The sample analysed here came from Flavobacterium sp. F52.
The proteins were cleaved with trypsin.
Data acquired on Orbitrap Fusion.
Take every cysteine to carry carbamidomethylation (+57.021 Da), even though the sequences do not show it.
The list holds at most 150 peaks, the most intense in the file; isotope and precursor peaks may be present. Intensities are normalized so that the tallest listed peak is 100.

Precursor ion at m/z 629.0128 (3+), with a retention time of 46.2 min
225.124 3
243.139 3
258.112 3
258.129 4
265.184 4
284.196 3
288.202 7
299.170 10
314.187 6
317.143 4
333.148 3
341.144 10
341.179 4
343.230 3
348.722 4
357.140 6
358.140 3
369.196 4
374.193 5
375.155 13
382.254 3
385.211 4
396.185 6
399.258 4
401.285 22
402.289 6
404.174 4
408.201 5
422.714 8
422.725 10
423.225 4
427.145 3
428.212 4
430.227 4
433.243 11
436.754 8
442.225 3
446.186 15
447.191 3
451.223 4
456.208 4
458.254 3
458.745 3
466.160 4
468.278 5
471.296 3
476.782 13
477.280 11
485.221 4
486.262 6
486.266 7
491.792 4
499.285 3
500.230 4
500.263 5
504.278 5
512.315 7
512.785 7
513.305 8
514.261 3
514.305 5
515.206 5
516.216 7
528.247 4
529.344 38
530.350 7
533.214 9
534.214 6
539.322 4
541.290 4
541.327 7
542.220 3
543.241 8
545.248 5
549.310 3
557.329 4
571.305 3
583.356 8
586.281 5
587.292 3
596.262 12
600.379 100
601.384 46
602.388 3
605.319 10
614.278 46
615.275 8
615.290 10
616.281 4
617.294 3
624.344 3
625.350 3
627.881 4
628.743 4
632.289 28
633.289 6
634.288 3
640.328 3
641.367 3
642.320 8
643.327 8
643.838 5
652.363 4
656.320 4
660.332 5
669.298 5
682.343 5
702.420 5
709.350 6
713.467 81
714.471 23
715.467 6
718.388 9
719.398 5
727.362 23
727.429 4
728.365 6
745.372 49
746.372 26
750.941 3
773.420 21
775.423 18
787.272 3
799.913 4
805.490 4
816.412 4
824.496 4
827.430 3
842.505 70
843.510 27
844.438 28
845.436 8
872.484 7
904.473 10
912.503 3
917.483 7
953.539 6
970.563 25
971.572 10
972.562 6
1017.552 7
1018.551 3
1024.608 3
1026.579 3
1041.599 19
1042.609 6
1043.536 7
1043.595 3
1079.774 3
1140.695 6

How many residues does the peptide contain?
18 amino acid residues.

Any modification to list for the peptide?
No modifications to list.

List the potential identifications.
SSAEASVIVAQEIAQLIR (prob. 0.99)

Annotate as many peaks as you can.
- 284.196: internal-IVA
- 288.202: y2
- 299.170: internal-VAQ
- 348.722: y6-NH3++
- 357.140: b4-H2O
- 375.155: b4
- 399.258: internal-SVIV
- 401.285: y3
- 402.289: y3 isotope
- 428.212: internal-VAQE
- 442.225: internal-AQEI
- 446.186: b5
- 447.191: b5 isotope
- 476.782: y8-H2O++
- 477.280: y8-H2O++ isotope
- 512.315: y4-NH3
- 512.785: y9-NH3++
- 515.206: b6-H2O
- 529.344: y4
- 530.350: y4 isotope
- 533.214: b6
- 534.214: b6 isotope
- 583.356: y5-NH3
- 600.379: y5
- 601.384: y5 isotope
- 602.388: y5 2nd isotope
- 614.278: b7-H2O
- 615.275: b7-H2O isotope
- 616.281: b7-H2O 2nd isotope
- 632.289: b7
- 633.289: b7 isotope
- 634.288: b7 2nd isotope
- 713.467: y6
- 714.471: y6 isotope
- 727.362: b8-H2O
- 728.365: b8-H2O isotope
- 745.372: b8
- 746.372: b8 isotope
- 824.496: y7-H2O
- 842.505: y7
- 843.510: y7 isotope
- 844.438: b9
- 845.436: b9 isotope
- 953.539: y8-NH3
- 970.563: y8
- 971.572: y8 isotope
- 1041.599: y9
- 1042.609: y9 isotope
- 1043.536: b11